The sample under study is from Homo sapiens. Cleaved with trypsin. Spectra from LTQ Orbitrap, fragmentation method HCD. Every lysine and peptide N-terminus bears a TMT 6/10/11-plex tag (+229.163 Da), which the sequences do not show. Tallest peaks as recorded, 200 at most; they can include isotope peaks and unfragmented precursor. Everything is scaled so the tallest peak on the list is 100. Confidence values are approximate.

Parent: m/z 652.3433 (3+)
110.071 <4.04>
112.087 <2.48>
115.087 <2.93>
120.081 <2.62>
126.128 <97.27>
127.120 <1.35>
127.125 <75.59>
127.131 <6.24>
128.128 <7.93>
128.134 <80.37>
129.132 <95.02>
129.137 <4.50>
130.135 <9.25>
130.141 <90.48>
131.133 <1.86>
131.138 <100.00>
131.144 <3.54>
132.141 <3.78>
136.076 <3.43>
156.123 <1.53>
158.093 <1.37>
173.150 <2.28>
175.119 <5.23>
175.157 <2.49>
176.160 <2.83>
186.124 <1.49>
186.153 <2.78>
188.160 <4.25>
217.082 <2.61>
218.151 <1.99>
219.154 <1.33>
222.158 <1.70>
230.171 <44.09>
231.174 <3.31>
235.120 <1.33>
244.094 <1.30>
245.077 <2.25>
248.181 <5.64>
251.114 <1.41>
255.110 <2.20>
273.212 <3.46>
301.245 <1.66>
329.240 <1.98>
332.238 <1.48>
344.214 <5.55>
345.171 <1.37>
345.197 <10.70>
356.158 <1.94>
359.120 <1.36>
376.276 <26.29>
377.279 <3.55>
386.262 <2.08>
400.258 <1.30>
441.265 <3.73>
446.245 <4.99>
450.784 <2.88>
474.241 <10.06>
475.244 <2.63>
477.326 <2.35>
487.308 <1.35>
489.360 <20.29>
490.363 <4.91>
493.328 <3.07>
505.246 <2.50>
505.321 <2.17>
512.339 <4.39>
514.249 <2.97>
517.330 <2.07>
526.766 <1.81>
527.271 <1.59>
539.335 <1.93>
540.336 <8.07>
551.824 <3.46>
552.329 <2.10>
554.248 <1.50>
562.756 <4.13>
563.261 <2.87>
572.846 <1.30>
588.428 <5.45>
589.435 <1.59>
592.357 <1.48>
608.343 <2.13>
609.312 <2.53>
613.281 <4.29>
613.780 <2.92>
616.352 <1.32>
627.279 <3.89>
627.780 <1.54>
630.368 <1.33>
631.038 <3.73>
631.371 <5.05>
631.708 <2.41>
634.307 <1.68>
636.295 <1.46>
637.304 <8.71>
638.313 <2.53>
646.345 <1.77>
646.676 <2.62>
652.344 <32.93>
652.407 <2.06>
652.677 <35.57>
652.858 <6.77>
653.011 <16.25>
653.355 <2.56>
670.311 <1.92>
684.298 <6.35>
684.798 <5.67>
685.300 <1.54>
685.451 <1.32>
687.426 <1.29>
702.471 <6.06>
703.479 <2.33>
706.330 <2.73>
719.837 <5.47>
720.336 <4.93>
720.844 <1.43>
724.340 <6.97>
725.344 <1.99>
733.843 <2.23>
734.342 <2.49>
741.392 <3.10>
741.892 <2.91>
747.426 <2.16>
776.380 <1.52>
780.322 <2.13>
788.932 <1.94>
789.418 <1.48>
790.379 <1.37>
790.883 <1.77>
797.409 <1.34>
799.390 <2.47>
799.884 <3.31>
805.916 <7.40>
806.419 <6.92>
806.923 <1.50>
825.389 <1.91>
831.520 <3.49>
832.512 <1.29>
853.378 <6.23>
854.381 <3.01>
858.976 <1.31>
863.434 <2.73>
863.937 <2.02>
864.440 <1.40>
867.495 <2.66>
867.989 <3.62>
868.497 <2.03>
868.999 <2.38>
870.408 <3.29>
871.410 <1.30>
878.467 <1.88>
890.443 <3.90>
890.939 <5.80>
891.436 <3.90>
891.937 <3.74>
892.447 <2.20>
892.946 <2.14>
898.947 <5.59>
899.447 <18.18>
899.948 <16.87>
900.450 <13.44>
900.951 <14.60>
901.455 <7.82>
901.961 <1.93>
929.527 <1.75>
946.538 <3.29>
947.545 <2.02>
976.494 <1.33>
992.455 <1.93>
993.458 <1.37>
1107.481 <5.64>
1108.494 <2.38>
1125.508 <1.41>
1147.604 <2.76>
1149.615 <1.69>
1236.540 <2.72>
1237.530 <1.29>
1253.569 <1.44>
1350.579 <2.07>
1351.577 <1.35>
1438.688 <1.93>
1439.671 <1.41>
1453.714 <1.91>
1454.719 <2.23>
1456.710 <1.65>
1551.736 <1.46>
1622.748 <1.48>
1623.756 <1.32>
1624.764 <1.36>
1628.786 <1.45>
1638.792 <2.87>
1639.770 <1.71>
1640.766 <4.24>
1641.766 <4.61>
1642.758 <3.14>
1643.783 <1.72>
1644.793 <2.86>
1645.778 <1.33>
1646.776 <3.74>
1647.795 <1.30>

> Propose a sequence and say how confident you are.
DEYSERDENVLK
Confidence: confident, 99%

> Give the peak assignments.
imm R-NH3 = 112.09; reporter = 126.13; reporter = 127.12; reporter = 127.13; reporter = 127.13; reporter = 128.13; reporter = 128.13; reporter = 129.13; reporter = 129.14; reporter = 130.14; reporter = 130.14; reporter = 131.13; reporter = 131.14; reporter = 131.14; reporter isotope = 132.14; imm Y = 136.08; tag ion = 230.17; tag ion isotope = 231.17; b1 = 345.20; int(DEN) = 359.12; y1 = 376.28; y1 isotope = 377.28; a2 = 446.25; b2 = 474.24; b2 isotope = 475.24; y2 = 489.36; y2 isotope = 490.36; b6(2+) = 505.25; y7(2+) = 551.82; y7(2+) isotope = 552.33; b7-NH3(2+) = 554.25; b7(2+) = 562.76; b7(2+) isotope = 563.26; y3 = 588.43; y3 isotope = 589.44; a3 = 609.31; y8(2+) = 616.35; b8(2+) = 627.28; b8(2+) isotope = 627.78; b3 = 637.30; b3 isotope = 638.31; parent-H2O(3+) = 646.35; parent-H2O(3+) isotope = 646.68; parent(3+) = 652.34; parent(3+) isotope = 652.68; parent(3+) 2nd isotope = 653.01; b9(2+) = 684.30; b9(2+) isotope = 684.80; b9(2+) 2nd isotope = 685.30; y4-NH3 = 685.45; y4 = 702.47; y4 isotope = 703.48; b4-H2O = 706.33; b4 = 724.34; b4 isotope = 725.34; y10(2+) = 741.39; y10(2+) isotope = 741.89; b11(2+) = 790.38; b11(2+) isotope = 790.88; y11-NH3(2+) = 797.41; y11(2+) = 805.92; y11(2+) isotope = 806.42; y11(2+) 2nd isotope = 806.92; a5 = 825.39; y5 = 831.52; b5 = 853.38; b5 isotope = 854.38; y6 = 946.54; y6 isotope = 947.55; b6-NH3 = 992.46; b6-NH3 isotope = 993.46; b7-NH3 = 1107.48